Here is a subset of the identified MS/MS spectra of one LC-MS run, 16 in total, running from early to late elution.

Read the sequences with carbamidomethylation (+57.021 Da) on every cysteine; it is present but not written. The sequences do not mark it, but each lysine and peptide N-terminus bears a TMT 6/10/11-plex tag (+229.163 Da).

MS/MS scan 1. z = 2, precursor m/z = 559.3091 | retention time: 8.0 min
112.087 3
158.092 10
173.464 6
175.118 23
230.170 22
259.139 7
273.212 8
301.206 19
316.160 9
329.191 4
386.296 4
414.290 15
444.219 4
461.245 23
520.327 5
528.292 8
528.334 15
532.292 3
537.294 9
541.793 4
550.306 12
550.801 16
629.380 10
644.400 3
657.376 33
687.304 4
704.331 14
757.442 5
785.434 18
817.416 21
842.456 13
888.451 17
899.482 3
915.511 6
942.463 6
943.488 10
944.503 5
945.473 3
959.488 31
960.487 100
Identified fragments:
175.118 → y1
461.245 → y4
704.331 → y6
817.416 → y7
301.206 → b1
414.290 → b2
528.334 → b3
657.376 → b4
785.434 → b5
842.456 → b6
158.092 → y1-NH3
259.139 → y2-NH3
316.160 → y3-NH3
444.219 → y4-NH3
687.304 → y6-NH3
273.212 → a1
386.296 → a2
629.380 → a4
757.442 → a5
550.306 → parent-H2O++
550.801 → parent-NH3++
112.087 → imm R-NH3
230.170 → whole tag
Top candidate: AINEQGTR (high)
Mass error: -4.8 ppm | Precursor neutral mass: 1116.604 Da | Residues the ladder does not order: none

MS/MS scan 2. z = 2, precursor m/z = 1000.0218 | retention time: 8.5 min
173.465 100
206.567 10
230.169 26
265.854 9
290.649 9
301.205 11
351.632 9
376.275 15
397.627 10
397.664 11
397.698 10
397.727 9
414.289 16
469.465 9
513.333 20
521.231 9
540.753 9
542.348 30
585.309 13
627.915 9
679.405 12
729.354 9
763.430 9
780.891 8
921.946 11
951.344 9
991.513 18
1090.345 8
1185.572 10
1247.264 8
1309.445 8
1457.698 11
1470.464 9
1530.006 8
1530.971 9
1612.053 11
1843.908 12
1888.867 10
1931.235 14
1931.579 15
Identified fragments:
376.275 → y1
513.333 → y2
1457.698 → y10
729.354 → y10++
301.205 → b1
414.289 → b2
542.348 → b3
679.405 → b4
1185.572 → b8
991.513 → parent-NH3++
230.169 → whole tag
Top candidate: AIQHYNNDETAHK (high)
Mass error: -1.7 ppm | Precursor neutral mass: 1998.029 Da | Residues the ladder does not order: Y5-D8, E9-A11

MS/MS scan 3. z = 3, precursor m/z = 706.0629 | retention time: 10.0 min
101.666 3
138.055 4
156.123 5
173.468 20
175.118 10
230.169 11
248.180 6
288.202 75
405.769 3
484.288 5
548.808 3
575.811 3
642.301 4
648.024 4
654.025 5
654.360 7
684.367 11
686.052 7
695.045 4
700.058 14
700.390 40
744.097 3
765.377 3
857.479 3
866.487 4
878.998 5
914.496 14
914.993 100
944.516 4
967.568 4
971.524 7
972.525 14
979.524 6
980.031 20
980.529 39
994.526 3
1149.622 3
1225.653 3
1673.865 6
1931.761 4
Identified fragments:
175.118 → y1
288.202 → y2
765.377 → y10++
967.568 → b4
484.288 → b4++
548.808 → b5++
1225.653 → b6
857.479 → b8++
914.993 → b9++
700.058 → parent-H2O+++
700.390 → parent-NH3+++
230.169 → whole tag
Top candidate: KNHEEEMKDLR (high)
Mass error: -2.2 ppm | Precursor neutral mass: 2115.167 Da | Residues the ladder does not order: N2-E4, M7-K8

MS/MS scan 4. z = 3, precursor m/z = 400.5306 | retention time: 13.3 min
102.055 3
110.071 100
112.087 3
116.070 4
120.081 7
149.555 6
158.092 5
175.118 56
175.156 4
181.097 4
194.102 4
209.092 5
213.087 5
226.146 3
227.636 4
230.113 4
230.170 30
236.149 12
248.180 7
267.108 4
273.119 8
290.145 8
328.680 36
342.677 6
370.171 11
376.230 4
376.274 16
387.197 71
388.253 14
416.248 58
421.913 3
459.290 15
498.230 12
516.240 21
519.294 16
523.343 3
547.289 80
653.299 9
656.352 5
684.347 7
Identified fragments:
175.118 → y1
290.145 → y2
387.197 → y3
194.102 → y3++
516.240 → y4
653.299 → y5
416.248 → b1
547.289 → b2
684.347 → b3
342.677 → b3++
158.092 → y1-NH3
273.119 → y2-NH3
370.171 → y3-NH3
498.230 → y4-H2O
388.253 → a1
519.294 → a2
656.352 → a3
213.087 → internal PD
267.108 → internal HE
102.055 → imm E
110.071 → imm H
112.087 → imm R-NH3
230.170 → whole tag
Top candidate: WMHEPDR (high)
Mass error: -4.7 ppm | Precursor neutral mass: 1198.570 Da | Residues the ladder does not order: none

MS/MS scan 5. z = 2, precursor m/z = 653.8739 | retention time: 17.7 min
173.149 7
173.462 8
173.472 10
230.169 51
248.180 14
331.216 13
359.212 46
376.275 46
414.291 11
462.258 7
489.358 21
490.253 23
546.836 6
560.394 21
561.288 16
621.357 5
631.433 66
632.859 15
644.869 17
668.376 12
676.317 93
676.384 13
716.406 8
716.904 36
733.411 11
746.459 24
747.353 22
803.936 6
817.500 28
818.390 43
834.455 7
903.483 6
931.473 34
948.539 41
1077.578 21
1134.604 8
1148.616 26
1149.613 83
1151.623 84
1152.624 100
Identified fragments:
376.275 → y1
489.358 → y2
560.394 → y3
631.433 → y4
746.459 → y5
817.500 → y6
948.539 → y7
359.212 → b1
490.253 → b2
561.288 → b3
676.317 → b4
747.353 → b5
818.390 → b6
931.473 → b7
331.216 → a1
462.258 → a2
903.483 → a7
644.869 → parent-H2O++
230.169 → whole tag
Top candidate: EMADAALK (high)
Mass error: -2.7 ppm | Precursor neutral mass: 1305.733 Da | Residues the ladder does not order: none

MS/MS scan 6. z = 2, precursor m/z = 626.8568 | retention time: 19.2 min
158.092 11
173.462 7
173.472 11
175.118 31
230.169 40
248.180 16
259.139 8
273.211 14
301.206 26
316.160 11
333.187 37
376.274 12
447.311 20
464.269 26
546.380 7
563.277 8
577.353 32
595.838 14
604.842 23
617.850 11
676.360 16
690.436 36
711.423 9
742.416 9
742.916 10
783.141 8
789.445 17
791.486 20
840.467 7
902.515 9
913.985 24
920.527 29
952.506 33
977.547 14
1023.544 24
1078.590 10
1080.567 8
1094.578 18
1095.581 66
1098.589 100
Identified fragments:
175.118 → y1
333.187 → y3
563.277 → y5
676.360 → y6
789.445 → y7
952.506 → y8
301.206 → b1
464.269 → b2
577.353 → b3
690.436 → b4
791.486 → b5
920.527 → b6
977.547 → b7
1078.590 → b8
158.092 → y1-NH3
259.139 → y2-NH3
316.160 → y3-NH3
902.515 → b6-H2O
273.211 → a1
617.850 → parent-H2O++
230.169 → whole tag
Top candidate: AYILTEGTR (high)
Mass error: -2.8 ppm | Precursor neutral mass: 1251.699 Da | Residues the ladder does not order: none

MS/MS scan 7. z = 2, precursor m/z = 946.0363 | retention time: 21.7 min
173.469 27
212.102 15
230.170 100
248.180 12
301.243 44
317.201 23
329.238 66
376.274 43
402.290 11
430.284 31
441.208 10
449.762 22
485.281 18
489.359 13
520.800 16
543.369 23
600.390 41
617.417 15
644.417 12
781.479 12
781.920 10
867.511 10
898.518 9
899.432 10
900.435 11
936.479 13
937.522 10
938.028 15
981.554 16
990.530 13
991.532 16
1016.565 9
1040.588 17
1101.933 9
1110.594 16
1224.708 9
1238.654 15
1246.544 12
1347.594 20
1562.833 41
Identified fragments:
376.274 → y1
489.359 → y2
617.417 → y3
867.511 → y5
981.554 → y6
1110.594 → y7
1238.654 → y8
1562.833 → y11
781.920 → y11++
329.238 → b1
781.479 → b5
600.390 → y3-NH3
301.243 → a1
937.522 → parent-NH3++
212.102 → internal PN
230.170 → whole tag
938.028 → parent-NH3++ iso1
Top candidate: VPNIQENSYQIK (high)
Mass error: -1.9 ppm | Precursor neutral mass: 1890.058 Da | Residues the ladder does not order: P2-I4, S8-Y9
Further peaks fit a co-eluting peptide: SIITSSGDMTCMK, 2+, precursor 944.98. Ions: b2 430.284, b3 543.369, b4 644.417, y5 899.432, b8 990.530

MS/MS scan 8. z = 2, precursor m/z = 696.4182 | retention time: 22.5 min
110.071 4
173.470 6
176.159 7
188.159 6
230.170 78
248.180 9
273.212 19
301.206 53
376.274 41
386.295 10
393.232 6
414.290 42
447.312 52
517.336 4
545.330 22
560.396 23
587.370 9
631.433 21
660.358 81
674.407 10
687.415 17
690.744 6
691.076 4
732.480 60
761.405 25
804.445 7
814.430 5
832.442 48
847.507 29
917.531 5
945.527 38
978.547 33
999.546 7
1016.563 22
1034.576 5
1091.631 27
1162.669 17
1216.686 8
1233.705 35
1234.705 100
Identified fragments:
376.274 → y1
447.312 → y2
560.396 → y3
631.433 → y4
732.480 → y5
847.507 → y6
978.547 → y7
1091.631 → y8
301.206 → b1
414.290 → b2
545.330 → b3
660.358 → b4
761.405 → b5
832.442 → b6
945.527 → b7
1016.563 → b8
814.430 → b6-H2O
273.212 → a1
386.295 → a2
517.336 → a3
804.445 → a6
917.531 → a7
687.415 → parent-H2O++
230.170 → whole tag
Top candidate: ALMDTAIAK (high)
Mass error: -3.0 ppm | Precursor neutral mass: 1390.822 Da | Residues the ladder does not order: none

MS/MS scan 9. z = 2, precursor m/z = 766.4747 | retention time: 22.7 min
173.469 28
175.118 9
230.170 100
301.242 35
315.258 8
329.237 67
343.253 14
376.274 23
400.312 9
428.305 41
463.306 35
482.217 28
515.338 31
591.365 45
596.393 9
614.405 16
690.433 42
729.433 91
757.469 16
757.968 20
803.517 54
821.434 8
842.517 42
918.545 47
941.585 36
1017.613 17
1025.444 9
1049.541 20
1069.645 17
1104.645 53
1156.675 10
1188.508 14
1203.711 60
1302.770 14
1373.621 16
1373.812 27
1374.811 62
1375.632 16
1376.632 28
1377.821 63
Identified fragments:
376.274 → y1
463.306 → y2
591.365 → y3
690.433 → y4
803.517 → y5
918.545 → y6
1017.613 → y7
1104.645 → y8
1203.711 → y9
329.237 → b1
428.305 → b2
515.338 → b3
614.405 → b4
729.433 → b5
842.517 → b6
941.585 → b7
1069.645 → b8
1156.675 → b9
596.393 → b4-H2O
301.242 → a1
400.312 → a2
757.469 → parent-H2O++
757.968 → parent-NH3++
230.170 → whole tag
Top candidate: VVSVDIVQSK (high)
Mass error: -2.5 ppm | Precursor neutral mass: 1530.935 Da | Residues the ladder does not order: none
Further peaks fit a co-eluting peptide: LYNNSIDCFR, 2+, precursor 765.88. Ions: y1 175.118, y3 482.217, b5 821.434, y8 1025.444, b7 1049.541, y9 1188.508

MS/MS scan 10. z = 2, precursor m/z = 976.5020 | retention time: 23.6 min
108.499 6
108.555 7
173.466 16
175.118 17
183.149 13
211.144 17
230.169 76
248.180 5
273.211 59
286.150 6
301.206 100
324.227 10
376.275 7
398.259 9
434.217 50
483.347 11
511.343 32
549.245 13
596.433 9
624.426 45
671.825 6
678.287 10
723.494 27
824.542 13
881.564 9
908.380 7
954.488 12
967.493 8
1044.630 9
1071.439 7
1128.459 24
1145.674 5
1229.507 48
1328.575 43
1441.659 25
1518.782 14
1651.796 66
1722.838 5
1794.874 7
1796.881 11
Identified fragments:
175.118 → y1
434.217 → y3
549.245 → y4
678.287 → y5
908.380 → y7
1071.439 → y8
1128.459 → y9
1229.507 → y10
1328.575 → y11
1441.659 → y12
1651.796 → y14
301.206 → b1
398.259 → b2
511.343 → b3
624.426 → b4
723.494 → b5
824.542 → b6
881.564 → b7
1044.630 → b8
1145.674 → b9
1518.782 → b12
286.150 → y2-NH3
273.211 → a1
483.347 → a3
596.433 → a4
967.493 → parent-H2O++
183.149 → internal PI-CO
211.144 → internal PI
324.227 → internal PII
230.169 → whole tag
Top candidate: APIIVTGYTEEDMQR (high)
Mass error: -1.5 ppm | Precursor neutral mass: 1950.989 Da | Residues the ladder does not order: M13-Q14

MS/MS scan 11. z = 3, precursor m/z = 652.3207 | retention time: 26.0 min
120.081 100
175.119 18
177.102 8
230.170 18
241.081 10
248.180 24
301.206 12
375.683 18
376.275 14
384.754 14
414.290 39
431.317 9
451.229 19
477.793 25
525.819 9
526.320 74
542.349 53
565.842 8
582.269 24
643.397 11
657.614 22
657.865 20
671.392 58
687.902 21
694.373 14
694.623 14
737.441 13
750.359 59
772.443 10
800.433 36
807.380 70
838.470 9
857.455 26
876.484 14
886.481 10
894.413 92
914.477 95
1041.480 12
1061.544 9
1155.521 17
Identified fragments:
175.119 → y1
451.229 → y3
582.269 → y4
750.359 → y6
375.683 → y6++
807.380 → y7
894.413 → y8
1041.480 → y9
1155.521 → y11
301.206 → b1
414.290 → b2
542.349 → b3
671.392 → b4
800.433 → b5
857.455 → b6
914.477 → b7
1061.544 → b8
643.397 → a4
772.443 → a5
886.481 → a7
120.081 → imm F
230.170 → whole tag
Top candidate: ALQEEGGFSGPAMFER (high)
Mass error: -2.8 ppm | Precursor neutral mass: 1953.940 Da | Residues the ladder does not order: P11-A12, F14-E15

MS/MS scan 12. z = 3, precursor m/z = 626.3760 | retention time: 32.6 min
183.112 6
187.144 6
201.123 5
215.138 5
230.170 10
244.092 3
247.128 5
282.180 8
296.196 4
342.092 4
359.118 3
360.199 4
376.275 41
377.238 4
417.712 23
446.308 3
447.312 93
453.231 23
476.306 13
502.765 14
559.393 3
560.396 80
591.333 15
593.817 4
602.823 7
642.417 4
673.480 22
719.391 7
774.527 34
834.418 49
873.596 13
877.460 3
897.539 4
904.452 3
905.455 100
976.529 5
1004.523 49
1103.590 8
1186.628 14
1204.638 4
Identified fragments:
376.275 → y1
447.312 → y2
560.396 → y3
673.480 → y4
774.527 → y5
873.596 → y6
377.238 → b1
476.306 → b2
591.333 → b3
719.391 → b4
834.418 → b5
905.455 → b6
1004.523 → b7
1103.590 → b8
1204.638 → b9
1186.628 → b9-H2O
877.460 → a6
976.529 → a7
183.112 → internal VT-H2O
187.144 → internal TL-CO
201.123 → internal VT
215.138 → internal TL
244.092 → internal DQ
359.118 → internal DQD
230.170 → whole tag
Top candidate: FVDQDAVVTLIAK (high)
Mass error: -0.7 ppm | Precursor neutral mass: 1876.106 Da | Residues the ladder does not order: none

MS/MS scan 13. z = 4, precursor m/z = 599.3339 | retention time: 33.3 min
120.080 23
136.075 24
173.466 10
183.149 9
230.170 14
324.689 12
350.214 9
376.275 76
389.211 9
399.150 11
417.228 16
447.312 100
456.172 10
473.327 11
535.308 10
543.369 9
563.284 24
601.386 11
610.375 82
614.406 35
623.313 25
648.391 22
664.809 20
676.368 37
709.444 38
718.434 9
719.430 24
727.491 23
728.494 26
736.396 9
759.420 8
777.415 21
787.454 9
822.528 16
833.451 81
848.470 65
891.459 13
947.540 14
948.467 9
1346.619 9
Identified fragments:
376.275 → y1
447.312 → y2
610.375 → y3
709.444 → y4
822.528 → y5
563.284 → b2
676.368 → b3
777.415 → b4
891.459 → b5
1346.619 → b10
399.150 → internal PDAD
136.075 → imm Y
230.170 → whole tag
Top candidate: M(ox)WITNGPDADLIIVYAK (high)
Mass error: -0.2 ppm | Precursor neutral mass: 2393.306 Da | Residues the ladder does not order: M1-W2, G6-D10

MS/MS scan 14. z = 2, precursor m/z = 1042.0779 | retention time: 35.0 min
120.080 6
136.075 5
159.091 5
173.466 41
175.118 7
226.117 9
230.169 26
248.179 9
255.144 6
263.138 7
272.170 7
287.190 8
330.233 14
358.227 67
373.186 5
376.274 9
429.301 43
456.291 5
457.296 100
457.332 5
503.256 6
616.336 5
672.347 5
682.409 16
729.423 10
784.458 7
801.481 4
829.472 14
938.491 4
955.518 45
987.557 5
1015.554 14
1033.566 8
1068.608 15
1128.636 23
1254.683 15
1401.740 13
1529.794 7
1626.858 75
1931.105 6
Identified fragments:
175.118 → y1
272.170 → y2
503.256 → y5
616.336 → y6
729.423 → y7
955.518 → y9
1068.608 → y10
1254.683 → y11
1401.740 → y12
1529.794 → y13
1626.858 → y14
287.190 → b1
358.227 → b2
457.296 → b3
682.409 → b5
829.472 → b6
1015.554 → b7
1128.636 → b8
255.144 → y2-NH3
938.491 → y9-NH3
330.233 → a2
429.301 → a3
801.481 → a6
987.557 → a7
1033.566 → parent-NH3++
226.117 → internal PQ
373.186 → internal PQF
672.347 → internal PQFWL
120.080 → imm F
159.091 → imm W
230.169 → whole tag
Top candidate: GAVPQFWLPEILGSSPR (high)
Mass error: -2.5 ppm | Precursor neutral mass: 2082.141 Da | Residues the ladder does not order: P9-E10, G13-S15

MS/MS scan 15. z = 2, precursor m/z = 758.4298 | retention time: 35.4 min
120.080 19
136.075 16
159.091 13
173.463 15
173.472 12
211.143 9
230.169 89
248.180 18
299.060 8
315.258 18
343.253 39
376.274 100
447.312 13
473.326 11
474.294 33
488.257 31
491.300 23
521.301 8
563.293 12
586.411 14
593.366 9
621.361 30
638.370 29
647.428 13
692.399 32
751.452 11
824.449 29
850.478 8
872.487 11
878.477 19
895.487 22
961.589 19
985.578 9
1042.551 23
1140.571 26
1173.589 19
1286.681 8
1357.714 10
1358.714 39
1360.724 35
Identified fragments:
376.274 → y1
491.300 → y2
638.370 → y3
824.449 → y4
895.487 → y5
1042.551 → y6
1173.589 → y7
343.253 → b1
474.294 → b2
621.361 → b3
692.399 → b4
878.477 → b5
1140.571 → b7
315.258 → a1
593.366 → a3
850.478 → a5
120.080 → imm F
159.091 → imm W
230.169 → whole tag
Top candidate: LMFAWFDK (fairly high)
Mass error: +5.9 ppm | Precursor neutral mass: 1514.845 Da | Residues the ladder does not order: none

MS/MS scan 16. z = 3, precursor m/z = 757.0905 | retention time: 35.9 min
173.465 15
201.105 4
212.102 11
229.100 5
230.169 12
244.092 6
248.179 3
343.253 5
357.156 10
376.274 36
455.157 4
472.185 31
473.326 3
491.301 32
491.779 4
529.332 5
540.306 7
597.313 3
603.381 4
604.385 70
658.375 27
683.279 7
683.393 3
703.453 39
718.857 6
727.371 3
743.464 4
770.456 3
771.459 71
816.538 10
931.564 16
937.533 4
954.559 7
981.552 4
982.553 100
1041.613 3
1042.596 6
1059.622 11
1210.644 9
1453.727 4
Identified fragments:
376.274 → y1
491.301 → y2
604.385 → y3
703.453 → y4
816.538 → y5
931.564 → y6
1059.622 → y7
343.253 → b1
529.332 → b2
658.375 → b3
771.459 → b4
982.553 → b6
1210.644 → b8
1453.727 → b10
1041.613 → y7-H2O
1042.596 → y7-NH3
743.464 → a4
954.559 → a6
201.105 → internal PM-CO
212.102 → internal PN
229.100 → internal PM
244.092 → internal QD
357.156 → internal PMQ
472.185 → internal PMQD
683.279 → internal PNPMQD
230.169 → whole tag
Top candidate: LWELPNPMQDLVLDK (high)
Mass error: -4.3 ppm | Precursor neutral mass: 2268.250 Da | Residues the ladder does not order: P5-N6, P7-M8

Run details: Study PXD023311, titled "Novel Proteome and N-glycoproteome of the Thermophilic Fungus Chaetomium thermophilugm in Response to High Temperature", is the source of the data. Sample origin: Thermochaetoides thermophila. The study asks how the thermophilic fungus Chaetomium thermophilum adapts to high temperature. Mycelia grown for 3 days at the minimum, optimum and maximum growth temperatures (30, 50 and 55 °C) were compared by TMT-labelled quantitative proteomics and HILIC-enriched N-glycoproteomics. Experimental condition: strain: CGMCC 3.17990; material: mycelium; medium: CCM medium; time: 3 days growth; temperature: 30, 50 and 55 °C mixed in one TMT set; fraction: 11. Cleavage enzyme: trypsin. These are HCD spectra acquired on Q Exactive Plus.